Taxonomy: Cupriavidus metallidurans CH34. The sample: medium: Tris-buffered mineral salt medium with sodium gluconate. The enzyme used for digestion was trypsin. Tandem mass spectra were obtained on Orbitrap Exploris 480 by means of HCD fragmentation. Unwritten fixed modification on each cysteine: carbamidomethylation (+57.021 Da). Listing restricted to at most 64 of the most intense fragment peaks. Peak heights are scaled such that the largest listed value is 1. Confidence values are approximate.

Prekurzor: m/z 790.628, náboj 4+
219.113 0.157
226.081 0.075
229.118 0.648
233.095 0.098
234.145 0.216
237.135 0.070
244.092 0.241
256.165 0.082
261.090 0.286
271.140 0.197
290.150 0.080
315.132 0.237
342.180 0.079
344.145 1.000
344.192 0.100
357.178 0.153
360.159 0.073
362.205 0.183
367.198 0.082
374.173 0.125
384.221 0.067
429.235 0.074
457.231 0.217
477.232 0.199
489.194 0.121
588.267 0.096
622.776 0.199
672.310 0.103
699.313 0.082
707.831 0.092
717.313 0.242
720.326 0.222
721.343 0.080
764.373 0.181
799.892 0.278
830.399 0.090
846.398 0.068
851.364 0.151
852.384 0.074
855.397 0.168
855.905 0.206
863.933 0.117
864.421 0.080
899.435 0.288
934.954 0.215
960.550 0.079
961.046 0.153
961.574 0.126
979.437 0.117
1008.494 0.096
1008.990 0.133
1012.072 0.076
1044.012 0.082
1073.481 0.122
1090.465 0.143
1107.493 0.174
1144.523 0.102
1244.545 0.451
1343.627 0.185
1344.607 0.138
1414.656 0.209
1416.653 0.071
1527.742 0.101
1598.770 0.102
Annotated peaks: 234.15 = y2, 362.21 = y3, 477.23 = y4, 720.33 = y6, 851.36 = y7, 979.44 = y8, 1107.49 = y9, 1244.55 = y10, 622.78 = y10^2+, 1343.63 = y11, 672.31 = y11^2+, 1414.66 = y12, 707.83 = y12^2+, 1527.74 = y13, 764.37 = y13^2+, 1598.77 = y14, 799.89 = y14^2+, 863.93 = y15^2+, 899.44 = y16^2+, 934.95 = y17^2+, 1008.49 = y18^2+, 1044.01 = y19^2+, 229.12 = b2, 344.15 = b3, 457.23 = b4, 588.27 = b5, 717.31 = b6, 830.40 = b7, 1073.48 = b9, 1144.52 = b10, 344.19 = y3-H2O, 1090.47 = y9-NH3, 855.40 = y15-NH3^2+, 699.31 = b6-H2O, 1344.61 = b12-H2O, 1416.65 = b13-NH3, 429.24 = a4, 219.11 = internal-AF, 226.08 = internal-NE-H2O, 233.10 = internal-ME-CO, 237.14 = internal-VH, 244.09 = internal-NE, 256.17 = internal-ALA, 261.09 = internal-ME, 271.14 = internal-AAQ, 290.15 = internal-AFA, 315.13 = internal-NEA, 342.18 = internal-AAQA, 357.18 = internal-EIN, 360.16 = internal-DLM, 374.17 = internal-LME, 384.22 = internal-AQAL, 855.91 = y15-NH3^2+ iso1, 1008.99 = y18^2+ iso1
Shortlist:
* DLDLMEINEAFAAQALAVHQQMGWDQSK	0.99
Monoisotopic mass: 3158.4801 Da
Explained intensity: 91%
Bonds covered: 23 of 27
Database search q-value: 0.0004
Protein's organism: Cupriavidus metallidurans
Order not shown by the fragments: D1-L2, N8-E9, G23-W24, S27-K28